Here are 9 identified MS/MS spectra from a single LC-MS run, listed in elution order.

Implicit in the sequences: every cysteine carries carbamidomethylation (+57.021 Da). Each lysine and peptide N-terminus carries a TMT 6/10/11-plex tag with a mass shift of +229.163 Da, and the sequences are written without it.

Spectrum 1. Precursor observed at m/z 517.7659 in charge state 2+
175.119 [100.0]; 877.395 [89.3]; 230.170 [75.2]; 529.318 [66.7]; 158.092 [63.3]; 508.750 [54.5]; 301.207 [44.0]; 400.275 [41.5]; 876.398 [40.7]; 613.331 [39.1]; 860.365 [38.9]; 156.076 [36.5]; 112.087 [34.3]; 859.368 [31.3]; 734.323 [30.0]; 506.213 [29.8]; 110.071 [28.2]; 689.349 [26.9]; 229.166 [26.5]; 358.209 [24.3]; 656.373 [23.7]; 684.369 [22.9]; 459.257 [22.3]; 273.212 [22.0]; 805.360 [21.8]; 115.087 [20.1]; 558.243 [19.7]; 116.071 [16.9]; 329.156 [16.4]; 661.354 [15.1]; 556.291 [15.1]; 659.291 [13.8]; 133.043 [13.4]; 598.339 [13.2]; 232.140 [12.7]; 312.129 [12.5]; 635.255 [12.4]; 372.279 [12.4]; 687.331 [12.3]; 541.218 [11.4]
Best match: AVECNGR (confidence 0.99)
Precursor error: -0.5 ppm
From protein: Uncharacterized protein (CHLRE_09g407250v5, A8J7T3)
Position in protein: 71-77
What each peak is:
ion	m/z
y_1	175.119
y_2	232.140
y_4	506.213
y_5	635.255
y_6	734.323
b_1	301.207
b_2	400.275
b_3	529.318
b_4	689.349
y_1-NH3	158.092
y_3-NH3	329.156
a_1	273.212
a_2	372.279
a_4	661.354
imm. R-NH3	112.087
imm. C(cam)	133.043
cleaved tag	230.170

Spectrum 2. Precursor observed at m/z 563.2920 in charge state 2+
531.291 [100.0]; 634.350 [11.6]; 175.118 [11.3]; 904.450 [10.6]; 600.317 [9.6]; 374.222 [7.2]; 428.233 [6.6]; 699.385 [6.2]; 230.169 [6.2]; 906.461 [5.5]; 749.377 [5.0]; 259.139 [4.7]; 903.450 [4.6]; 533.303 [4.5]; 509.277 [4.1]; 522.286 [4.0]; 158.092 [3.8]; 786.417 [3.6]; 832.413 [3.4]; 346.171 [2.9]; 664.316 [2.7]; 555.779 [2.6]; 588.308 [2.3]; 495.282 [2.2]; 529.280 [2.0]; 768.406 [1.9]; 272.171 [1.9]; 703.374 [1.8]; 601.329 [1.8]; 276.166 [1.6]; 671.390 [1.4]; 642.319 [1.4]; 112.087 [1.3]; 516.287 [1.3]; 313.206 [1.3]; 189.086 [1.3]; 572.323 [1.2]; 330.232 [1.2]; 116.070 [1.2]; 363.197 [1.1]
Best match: M[Oxidation]DTAVSTR (confidence 0.99)
Precursor error: -0.4 ppm
What each peak is:
ion	m/z
y_1	175.118
y_2	276.166
y_3	363.197
y_5	533.303
y_6	634.350
y_7	749.377
b_4	664.316
y_1-NH3	158.092
y_2-NH3	259.139
y_3-NH3	346.171
b_2-CH4SO	428.233
b_3-CH4SO	529.280
b_4-CH4SO	600.317
b_5-CH4SO	699.385
b_6-CH4SO	786.417
prec-CH4SO^2	531.291
imm. R-NH3	112.087
cleaved tag	230.169

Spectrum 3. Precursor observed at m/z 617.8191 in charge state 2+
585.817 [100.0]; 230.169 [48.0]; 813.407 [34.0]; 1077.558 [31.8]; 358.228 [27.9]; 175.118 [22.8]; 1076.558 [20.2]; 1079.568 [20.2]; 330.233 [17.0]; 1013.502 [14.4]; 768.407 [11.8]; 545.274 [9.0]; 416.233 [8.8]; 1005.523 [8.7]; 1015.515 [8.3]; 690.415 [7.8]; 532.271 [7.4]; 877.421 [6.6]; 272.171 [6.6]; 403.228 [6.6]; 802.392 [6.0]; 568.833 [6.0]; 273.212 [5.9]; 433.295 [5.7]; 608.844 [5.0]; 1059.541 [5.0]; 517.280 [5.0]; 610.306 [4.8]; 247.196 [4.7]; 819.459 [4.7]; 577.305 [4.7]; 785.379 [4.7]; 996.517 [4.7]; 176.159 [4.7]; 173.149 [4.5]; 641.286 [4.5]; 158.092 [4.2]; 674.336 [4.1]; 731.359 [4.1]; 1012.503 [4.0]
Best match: QPM[Oxidation]TEVER (confidence 0.98)
Precursor error: +0.8 ppm
From protein: Trichohyalin-plectin-homology domain-containing protein (CHLRE_02g073500v5, A0A2K3DZY8)
Position in protein: 460-467
What each peak is:
ion	m/z
y_1	175.118
y_3	403.228
y_4	532.271
b_1	358.228
y_1-NH3	158.092
y_7-CH4SO	813.407
b_5-CH4SO	768.407
b_7-CH4SO	996.517
a_1	330.233
prec-CH4SO^2	585.817
cleaved tag	230.169

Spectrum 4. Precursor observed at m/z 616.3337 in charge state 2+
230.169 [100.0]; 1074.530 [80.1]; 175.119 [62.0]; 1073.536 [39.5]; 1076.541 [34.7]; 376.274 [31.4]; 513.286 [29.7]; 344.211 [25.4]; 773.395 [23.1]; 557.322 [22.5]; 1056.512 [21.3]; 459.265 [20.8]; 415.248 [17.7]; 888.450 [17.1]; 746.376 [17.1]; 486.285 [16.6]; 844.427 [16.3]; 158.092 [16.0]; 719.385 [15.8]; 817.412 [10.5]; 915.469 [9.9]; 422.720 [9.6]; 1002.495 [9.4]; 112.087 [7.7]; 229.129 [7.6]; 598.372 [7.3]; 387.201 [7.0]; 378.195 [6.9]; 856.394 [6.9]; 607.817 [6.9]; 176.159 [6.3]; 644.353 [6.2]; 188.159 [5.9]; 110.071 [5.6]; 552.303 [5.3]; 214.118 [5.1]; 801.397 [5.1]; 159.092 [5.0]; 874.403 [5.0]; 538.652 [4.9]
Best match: NAAASEAAAAR (confidence 0.99)
Precursor error: +0.7 ppm
From protein: Cyclic nucleotide-binding domain-containing protein (CHLRE_07g343200v5, A0A2K3DKQ4)
Position in protein: 292-302
What each peak is:
ion	m/z
y_1	175.119
y_5	459.265
y_8	746.376
y_9	817.412
y_10	888.450
b_1	344.211
b_2	415.248
b_3	486.285
b_4	557.322
b_5	644.353
b_6	773.395
b_7	844.427
b_8	915.469
y_1-NH3	158.092
y_2-NH3	229.129
prec-NH3^2	607.817
int(AAA)	214.118
imm. R-NH3	112.087
cleaved tag	230.169

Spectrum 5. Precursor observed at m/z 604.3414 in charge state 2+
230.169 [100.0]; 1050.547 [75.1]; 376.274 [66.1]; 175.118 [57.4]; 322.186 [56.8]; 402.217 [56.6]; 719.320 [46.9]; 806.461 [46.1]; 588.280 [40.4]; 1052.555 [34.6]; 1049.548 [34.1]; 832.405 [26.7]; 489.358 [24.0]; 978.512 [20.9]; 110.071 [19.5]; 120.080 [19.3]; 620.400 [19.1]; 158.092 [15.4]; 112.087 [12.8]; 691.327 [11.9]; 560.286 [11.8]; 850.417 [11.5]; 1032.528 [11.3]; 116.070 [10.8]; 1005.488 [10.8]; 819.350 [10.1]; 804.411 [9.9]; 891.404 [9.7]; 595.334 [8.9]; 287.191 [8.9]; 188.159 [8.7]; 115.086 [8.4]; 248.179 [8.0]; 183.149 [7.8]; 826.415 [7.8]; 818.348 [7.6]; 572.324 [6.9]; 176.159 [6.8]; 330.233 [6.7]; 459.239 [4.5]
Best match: GDGEMIK (confidence 0.99)
Precursor error: -0.1 ppm
From protein: Parkin-co-regulated gene product (PACRG, B1B601)
Position in protein: 85-91
What each peak is:
ion	m/z
y_1	376.274
y_2	489.358
y_3	620.400
y_5	806.461
b_1	287.191
b_2	402.217
b_3	459.239
b_4	588.280
b_5	719.320
b_6	832.405
a_4	560.286
a_5	691.327
a_6	804.411
prec-H2O^2	595.334
cleaved tag	230.169

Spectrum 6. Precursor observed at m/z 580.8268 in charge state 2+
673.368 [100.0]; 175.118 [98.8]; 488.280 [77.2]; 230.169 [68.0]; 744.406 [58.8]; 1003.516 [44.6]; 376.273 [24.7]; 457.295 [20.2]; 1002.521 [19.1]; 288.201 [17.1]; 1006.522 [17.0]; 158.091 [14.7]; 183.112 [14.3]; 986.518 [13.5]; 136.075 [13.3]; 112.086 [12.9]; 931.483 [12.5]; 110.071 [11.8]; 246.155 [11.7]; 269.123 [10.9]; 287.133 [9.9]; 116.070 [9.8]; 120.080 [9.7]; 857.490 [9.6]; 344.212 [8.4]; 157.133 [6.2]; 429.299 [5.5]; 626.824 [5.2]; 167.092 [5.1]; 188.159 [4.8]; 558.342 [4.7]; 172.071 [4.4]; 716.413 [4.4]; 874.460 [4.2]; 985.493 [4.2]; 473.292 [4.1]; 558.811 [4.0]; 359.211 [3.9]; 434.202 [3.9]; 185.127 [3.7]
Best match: GGLTDAIER (confidence 0.99)
Precursor error: -0.8 ppm
From protein: Protein kinase domain-containing protein (CHLRE_17g739250v5, A0A2K3CRL8)
Position in protein: 553-561
What each peak is:
ion	m/z
y_1	175.118
y_4	488.280
y_8	874.460
b_2	344.212
b_3	457.295
b_4	558.342
b_5	673.368
b_6	744.406
b_7	857.490
y_1-NH3	158.091
y_2-NH3	287.133
a_3	429.299
a_6	716.413
int(AI-CO)	157.133
int(AI)	185.127
imm. R-NH3	112.086
cleaved tag	230.169

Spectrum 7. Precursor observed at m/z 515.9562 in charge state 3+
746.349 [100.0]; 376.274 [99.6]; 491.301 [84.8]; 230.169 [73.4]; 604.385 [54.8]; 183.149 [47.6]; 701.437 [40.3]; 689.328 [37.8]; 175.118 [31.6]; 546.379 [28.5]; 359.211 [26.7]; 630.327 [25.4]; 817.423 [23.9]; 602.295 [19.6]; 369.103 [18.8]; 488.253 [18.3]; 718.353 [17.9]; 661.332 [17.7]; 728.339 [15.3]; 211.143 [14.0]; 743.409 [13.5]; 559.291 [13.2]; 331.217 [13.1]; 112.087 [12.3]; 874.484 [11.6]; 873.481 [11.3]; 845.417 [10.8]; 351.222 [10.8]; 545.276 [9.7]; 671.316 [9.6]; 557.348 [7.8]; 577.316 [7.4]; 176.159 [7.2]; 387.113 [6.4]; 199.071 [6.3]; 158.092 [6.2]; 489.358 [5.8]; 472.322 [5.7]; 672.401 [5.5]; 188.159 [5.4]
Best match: EEGGSGVPLDK (confidence 0.99)
Precursor error: +1.0 ppm
From protein: Uncharacterized protein (CHLRE_04g218100v5, A8ISN1)
Position in protein: 179-189
What each peak is:
ion	m/z
y_1	376.274
y_2	491.301
y_3	604.385
y_4	701.437
y_4^2	351.222
b_1	359.211
b_2	488.253
b_3	545.276
b_4	602.295
b_5	689.328
b_6	746.349
b_7	845.417
b_5-H2O	671.316
b_6-H2O	728.339
a_1	331.217
a_5	661.332
a_6	718.353
a_7	817.423
int(PL-CO)	183.149
int(PL)	211.143
cleaved tag	230.169

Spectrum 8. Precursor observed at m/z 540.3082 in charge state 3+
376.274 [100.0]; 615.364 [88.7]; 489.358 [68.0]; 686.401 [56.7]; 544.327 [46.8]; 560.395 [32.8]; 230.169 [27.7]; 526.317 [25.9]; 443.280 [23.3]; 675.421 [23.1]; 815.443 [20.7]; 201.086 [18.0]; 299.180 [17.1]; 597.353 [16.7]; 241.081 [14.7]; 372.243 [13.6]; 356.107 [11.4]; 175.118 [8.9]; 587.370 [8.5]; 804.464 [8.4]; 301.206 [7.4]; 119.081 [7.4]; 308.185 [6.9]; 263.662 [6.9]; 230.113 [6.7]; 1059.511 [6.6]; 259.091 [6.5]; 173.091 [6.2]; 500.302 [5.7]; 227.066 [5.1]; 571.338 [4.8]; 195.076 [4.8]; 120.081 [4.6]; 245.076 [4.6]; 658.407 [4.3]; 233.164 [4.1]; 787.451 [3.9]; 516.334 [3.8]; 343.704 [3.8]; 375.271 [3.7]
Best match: AAATAAEEDALK (confidence 0.99)
Precursor error: +3.0 ppm
From protein: Cilia- and flagella-associated protein 36 (CHLRE_09g395250v5, A0A2K3DD80)
Position in protein: 132-143
What each peak is:
ion	m/z
y_1	376.274
y_2	489.358
y_3	560.395
y_4	675.421
y_5	804.464
b_1	301.206
b_2	372.243
b_3	443.280
b_4	544.327
b_5	615.364
b_6	686.401
b_7	815.443
b_9	1059.511
b_4-H2O	526.317
b_5-H2O	597.353
a_4	516.334
a_5	587.370
a_6	658.407
a_7	787.451
int(AT)	173.091
int(AE)	201.086
int(ED-H2O)	227.066
int(EE-H2O)	241.081
int(ED)	245.076
int(EE)	259.091
cleaved tag	230.169

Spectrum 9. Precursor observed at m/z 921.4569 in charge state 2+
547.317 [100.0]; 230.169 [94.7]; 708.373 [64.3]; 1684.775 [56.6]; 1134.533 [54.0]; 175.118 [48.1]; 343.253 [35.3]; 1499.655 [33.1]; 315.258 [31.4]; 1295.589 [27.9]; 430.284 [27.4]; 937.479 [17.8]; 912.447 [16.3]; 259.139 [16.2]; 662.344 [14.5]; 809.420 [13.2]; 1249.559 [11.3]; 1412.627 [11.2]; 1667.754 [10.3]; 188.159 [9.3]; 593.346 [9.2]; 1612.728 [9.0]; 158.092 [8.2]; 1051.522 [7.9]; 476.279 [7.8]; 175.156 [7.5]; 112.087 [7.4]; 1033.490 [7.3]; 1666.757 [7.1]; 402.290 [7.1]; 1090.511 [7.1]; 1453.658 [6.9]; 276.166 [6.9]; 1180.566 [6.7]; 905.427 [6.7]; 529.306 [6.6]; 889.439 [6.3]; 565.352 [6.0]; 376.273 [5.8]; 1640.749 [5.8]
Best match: LSYDTQNEDASLTR (confidence 0.99)
Precursor error: -0.7 ppm
From protein: malate dehydrogenase (NADP(+)) (NADP-mdh, Q9FNS5)
Position in protein: 52-65
What each peak is:
ion	m/z
y_1	175.118
y_2	276.166
y_4	476.279
y_5	547.317
y_6	662.344
y_8	905.427
y_9	1033.490
y_10	1134.533
y_11	1249.559
y_12	1412.627
y_13	1499.655
b_1	343.253
b_2	430.284
b_3	593.346
b_4	708.373
b_5	809.420
b_6	937.479
b_7	1051.522
b_8	1180.566
b_9	1295.589
b_11	1453.658
y_1-NH3	158.092
y_2-NH3	259.139
y_5-H2O	529.306
a_1	315.258
a_2	402.290
a_3	565.352
prec-H2O^2	912.447
imm. R-NH3	112.087
cleaved tag	230.169

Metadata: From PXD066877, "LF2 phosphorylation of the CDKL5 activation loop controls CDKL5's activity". Organism: Chlamydomonas reinhardtii. Conditions of this sample: method: TMT 6-plex, Q Exactive Plus. Peptides were produced with trypsin as the protease. The experiment used HCD for fragmentation.